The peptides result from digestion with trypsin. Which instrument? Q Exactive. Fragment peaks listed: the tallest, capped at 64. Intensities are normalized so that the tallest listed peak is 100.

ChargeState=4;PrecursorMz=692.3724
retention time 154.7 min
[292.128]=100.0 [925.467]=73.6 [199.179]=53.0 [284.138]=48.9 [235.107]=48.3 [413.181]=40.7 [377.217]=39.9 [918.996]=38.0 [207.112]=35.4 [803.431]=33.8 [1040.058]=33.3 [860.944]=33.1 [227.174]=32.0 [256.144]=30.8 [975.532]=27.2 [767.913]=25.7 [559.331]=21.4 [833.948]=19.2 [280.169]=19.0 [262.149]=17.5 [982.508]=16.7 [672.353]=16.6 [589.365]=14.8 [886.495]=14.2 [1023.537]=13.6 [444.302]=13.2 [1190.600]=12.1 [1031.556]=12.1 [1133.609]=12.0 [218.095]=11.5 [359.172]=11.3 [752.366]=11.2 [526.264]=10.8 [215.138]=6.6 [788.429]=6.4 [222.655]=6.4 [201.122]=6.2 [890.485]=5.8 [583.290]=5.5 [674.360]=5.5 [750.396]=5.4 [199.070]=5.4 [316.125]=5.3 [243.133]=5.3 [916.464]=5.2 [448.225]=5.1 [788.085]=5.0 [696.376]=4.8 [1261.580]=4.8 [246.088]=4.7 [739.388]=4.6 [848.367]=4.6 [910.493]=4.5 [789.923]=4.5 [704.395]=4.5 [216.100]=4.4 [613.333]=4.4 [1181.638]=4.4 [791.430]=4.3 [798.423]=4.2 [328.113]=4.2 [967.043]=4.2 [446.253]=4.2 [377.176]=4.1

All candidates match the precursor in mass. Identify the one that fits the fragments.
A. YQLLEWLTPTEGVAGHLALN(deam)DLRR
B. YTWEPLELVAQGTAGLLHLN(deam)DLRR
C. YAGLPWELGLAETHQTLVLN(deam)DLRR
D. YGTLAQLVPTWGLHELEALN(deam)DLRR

The answer is C. The b and y ion matches total 9 for A, 5 for B, 14 for C and 7 for D.

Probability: 95%
Explained peaks:
444.302 → y_3 +LRR
222.655 → y_3^2
559.331 → y_4 +D
280.169 → y_4^2
674.360 → y_5 +N(deam)
798.423 → y_13^2
833.948 → y_14^2 +A
890.485 → y_15^2 +L
918.996 → y_16^2 +G
975.532 → y_17^2 +L
1040.058 → y_18^2 +E
788.085 → y_20^3 +PW
235.107 → b_2 +YA
292.128 → b_3 +G
1031.556 → y_18-17^2
207.112 → a_2
413.181 → internal PWE
526.264 → internal LPWE